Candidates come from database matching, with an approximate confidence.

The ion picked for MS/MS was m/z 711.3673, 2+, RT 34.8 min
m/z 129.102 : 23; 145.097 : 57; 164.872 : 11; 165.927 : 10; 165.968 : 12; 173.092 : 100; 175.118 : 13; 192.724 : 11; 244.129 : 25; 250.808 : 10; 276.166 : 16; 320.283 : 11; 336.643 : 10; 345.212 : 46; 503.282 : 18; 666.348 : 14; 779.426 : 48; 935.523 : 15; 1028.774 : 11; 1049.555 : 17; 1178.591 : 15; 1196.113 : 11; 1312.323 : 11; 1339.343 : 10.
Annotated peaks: 345.212: y3 +PTK, 503.282: y5 +GT, 666.348: y6 +Y, 779.426: y7 +L, 935.523: y9 +GV, 1049.555: y10 +N, 1178.591: y11 +E, 173.092: b2 +TA, 244.129: b3 +A, 129.102: y1-H2O, 145.097: a2
Candidates: {"TAAENGVLYGTPTK": "secure"}
Chemical formula: C62H100N16O22
Intensity explained: 72%
Bonds covered: 8 of 13
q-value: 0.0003
Observed mass: 1420.720 Da
Order not shown by the fragments: T1-A2, G6-V7, G10-T11, P12-K14

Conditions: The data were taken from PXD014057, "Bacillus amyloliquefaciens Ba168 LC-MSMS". The analysed material came from Bacillus amyloliquefaciens. Conditions of this sample: strain: Ba168 (CGMCC 6462); material: culture supernatant proteins; medium: inorganic nitrogen medium (glucose, ammonium sulfate); time: 72 h; extract: ammonium sulfate precipitate, tryptic digest. Cleaved with trypsin. Which instrument? Q Exactive.